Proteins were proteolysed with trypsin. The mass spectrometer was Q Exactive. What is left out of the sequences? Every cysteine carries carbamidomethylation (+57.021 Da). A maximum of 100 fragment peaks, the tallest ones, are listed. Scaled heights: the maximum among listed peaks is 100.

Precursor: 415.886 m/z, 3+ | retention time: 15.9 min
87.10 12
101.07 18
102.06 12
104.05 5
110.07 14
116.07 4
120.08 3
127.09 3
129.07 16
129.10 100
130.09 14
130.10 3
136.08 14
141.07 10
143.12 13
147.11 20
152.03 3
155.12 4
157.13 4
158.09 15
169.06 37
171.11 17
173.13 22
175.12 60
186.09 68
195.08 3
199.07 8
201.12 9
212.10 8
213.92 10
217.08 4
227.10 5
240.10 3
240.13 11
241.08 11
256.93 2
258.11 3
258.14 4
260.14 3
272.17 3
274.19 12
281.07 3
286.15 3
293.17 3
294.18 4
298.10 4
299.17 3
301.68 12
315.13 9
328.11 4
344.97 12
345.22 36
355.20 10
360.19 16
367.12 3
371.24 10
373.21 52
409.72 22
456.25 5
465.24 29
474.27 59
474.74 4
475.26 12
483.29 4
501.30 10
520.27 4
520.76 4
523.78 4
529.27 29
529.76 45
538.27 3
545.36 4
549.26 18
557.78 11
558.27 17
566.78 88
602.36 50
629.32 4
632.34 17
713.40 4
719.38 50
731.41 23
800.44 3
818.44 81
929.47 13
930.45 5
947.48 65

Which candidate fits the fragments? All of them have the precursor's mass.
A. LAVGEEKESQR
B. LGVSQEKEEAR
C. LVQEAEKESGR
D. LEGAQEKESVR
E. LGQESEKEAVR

Answer: E (LGQESEKEAVR). Matched b and y ions per candidate: 2 for A, 5 for B, 2 for C, 3 for D and 14 for E.

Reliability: near certain
What each peak is: 566.78 y10++; 818.44 y7; 186.09 internal GQ; 947.48 y8; 175.12 y1; 474.27 y4; 602.36 y5; 529.76 y9-NH3++; 345.22 y3; 465.24 y8-H2O++; 529.27 y9-H2O++; 731.41 y6; 409.72 y7++; 101.07 imm(Q); 558.27 y10-NH3++; 171.11 b2; 158.09 y1-NH3; 143.12 a2; 929.47 y8-H2O; 301.68 y5++; 274.19 y2; 102.06 imm(E); 557.78 y10-H2O++; 240.13 internal EK-H2O; 315.13 internal GQE; 199.07 internal ES-H2O; 930.45 y8-NH3; 217.08 internal ES; 713.40 y6-H2O; 258.14 internal EK; 240.10 internal QE-H2O; 538.27 y9++; 258.11 internal QE; 293.17 y5-NH3++; 299.17 b3